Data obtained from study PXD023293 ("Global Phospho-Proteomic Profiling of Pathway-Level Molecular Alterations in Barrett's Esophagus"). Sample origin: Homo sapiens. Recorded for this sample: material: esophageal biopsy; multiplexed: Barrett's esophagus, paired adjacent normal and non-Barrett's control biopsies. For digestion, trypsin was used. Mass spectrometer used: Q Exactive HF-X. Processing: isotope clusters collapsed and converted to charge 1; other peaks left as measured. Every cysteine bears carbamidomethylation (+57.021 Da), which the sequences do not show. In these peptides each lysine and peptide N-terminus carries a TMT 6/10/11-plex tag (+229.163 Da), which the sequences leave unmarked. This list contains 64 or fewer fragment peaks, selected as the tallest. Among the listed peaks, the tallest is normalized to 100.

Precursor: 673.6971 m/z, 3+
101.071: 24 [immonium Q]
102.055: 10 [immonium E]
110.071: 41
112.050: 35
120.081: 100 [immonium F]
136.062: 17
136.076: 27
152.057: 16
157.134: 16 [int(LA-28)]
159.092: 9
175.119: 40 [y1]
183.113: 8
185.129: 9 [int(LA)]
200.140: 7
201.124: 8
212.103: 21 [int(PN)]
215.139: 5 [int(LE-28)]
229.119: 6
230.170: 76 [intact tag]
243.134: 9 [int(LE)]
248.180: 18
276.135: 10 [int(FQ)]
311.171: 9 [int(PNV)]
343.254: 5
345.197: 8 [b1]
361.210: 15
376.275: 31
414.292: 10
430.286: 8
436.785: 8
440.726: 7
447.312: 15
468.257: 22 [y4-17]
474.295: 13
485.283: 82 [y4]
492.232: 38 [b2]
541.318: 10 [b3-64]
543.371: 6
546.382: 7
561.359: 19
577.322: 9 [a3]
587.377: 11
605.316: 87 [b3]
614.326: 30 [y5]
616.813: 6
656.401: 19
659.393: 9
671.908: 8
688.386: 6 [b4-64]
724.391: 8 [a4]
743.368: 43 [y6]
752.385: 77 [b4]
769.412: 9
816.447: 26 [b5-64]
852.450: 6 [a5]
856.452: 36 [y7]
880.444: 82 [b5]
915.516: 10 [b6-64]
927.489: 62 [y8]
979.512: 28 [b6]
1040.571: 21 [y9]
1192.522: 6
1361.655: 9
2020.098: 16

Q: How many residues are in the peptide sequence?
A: It contains 15 residues.

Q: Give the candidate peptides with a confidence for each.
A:
- DM[Oxidation]LFQVLALEEPNVR: 0.99

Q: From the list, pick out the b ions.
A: b1, b2, b3, b4, b5 and b6.